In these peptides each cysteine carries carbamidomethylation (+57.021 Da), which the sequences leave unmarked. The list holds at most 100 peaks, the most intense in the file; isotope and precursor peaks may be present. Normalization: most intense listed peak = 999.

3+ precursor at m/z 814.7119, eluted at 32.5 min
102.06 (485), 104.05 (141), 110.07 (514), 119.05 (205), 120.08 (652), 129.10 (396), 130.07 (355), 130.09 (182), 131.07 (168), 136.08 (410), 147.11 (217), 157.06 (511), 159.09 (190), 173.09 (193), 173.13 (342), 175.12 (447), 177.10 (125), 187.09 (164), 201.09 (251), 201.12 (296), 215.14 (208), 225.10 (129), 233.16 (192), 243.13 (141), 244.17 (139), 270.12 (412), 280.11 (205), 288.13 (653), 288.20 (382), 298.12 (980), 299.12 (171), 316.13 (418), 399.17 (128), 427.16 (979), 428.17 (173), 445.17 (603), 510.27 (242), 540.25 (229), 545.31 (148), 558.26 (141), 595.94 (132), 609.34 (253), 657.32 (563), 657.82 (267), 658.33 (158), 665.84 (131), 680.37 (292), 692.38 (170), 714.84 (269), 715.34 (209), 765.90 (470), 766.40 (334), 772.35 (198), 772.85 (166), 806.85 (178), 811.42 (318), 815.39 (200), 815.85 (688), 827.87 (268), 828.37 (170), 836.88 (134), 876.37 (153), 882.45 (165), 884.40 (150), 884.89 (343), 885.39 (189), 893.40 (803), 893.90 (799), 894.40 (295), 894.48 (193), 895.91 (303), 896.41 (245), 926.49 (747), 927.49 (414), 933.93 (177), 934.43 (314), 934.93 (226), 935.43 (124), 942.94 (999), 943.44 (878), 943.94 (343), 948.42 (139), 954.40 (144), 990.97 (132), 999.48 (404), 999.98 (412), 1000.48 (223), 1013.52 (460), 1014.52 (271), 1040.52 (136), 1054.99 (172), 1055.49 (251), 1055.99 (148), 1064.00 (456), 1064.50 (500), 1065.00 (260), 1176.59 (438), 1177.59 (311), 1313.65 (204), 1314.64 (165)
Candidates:
- EWEIVNQDN(deam)HYSPHFQEIR, 0.99
Modifications: deamidation on N9; Monoisotopic mass: 2441.1036 Da; Intensity explained: 70%; Protein: Dopamine beta-hydroxylase (DBH, P09172); Residues: 430-448; Species: Homo sapiens; Precursor neutral mass: 2441.114 Da
Identified fragments:
* 102.06 = a1
* 110.07 = immonium H
* 120.08 = immonium F
* 136.08 = immonium Y
* 159.09 = immonium W
* 175.12 = y1
* 215.14 = EI-CO internal
* 243.13 = EI internal
* 288.13 = a2
* 288.20 = y2
* 298.12 = b2-H2O
* 299.12 = b2-H2O+i
* 316.13 = b2
* 427.16 = b3-H2O
* 428.17 = b3-H2O+i
* 445.17 = b3
* 540.25 = b4-H2O
* 545.31 = y4
* 558.26 = b4
* 657.32 = b5
* 658.33 = b5+i
* 692.38 = y5
* 714.84 = y11^2
* 715.34 = y11^2+i
* 772.35 = y12^2
* 772.85 = y12^2+i
* 811.42 = y6-H2O
* 827.87 = y13-NH3^2
* 828.37 = y13-NH3^2+i
* 884.40 = y14-H2O^2
* 884.89 = y14-NH3^2
* 885.39 = y14-NH3^2+i
* 893.40 = y14^2
* 893.90 = y14^2+i
* 894.40 = y14^2+2i
* 926.49 = y7
* 927.49 = y7+i
* 933.93 = y15-H2O^2
* 934.43 = y15-NH3^2
* 934.93 = y15-NH3^2+i
* 935.43 = y15-NH3^2+2i
* 942.94 = y15^2
* 943.44 = y15^2+i
* 943.94 = y15^2+2i
* 990.97 = y16-NH3^2
* 999.48 = y16^2
* 999.98 = y16^2+i
* 1000.48 = y16^2+2i
* 1013.52 = y8
* 1014.52 = y8+i
* 1054.99 = y17-H2O^2
* 1055.49 = y17-NH3^2
* 1055.99 = y17-NH3^2+i
* 1064.00 = y17^2
* 1064.50 = y17^2+i
* 1065.00 = y17^2+2i
* 1176.59 = y9
* 1177.59 = y9+i
* 1313.65 = y10
* 1314.64 = y10+i

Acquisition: Sample from Homo sapiens. Recorded for this sample: material: blood plasma. The protease used was trypsin. Fragment ions were generated by HCD.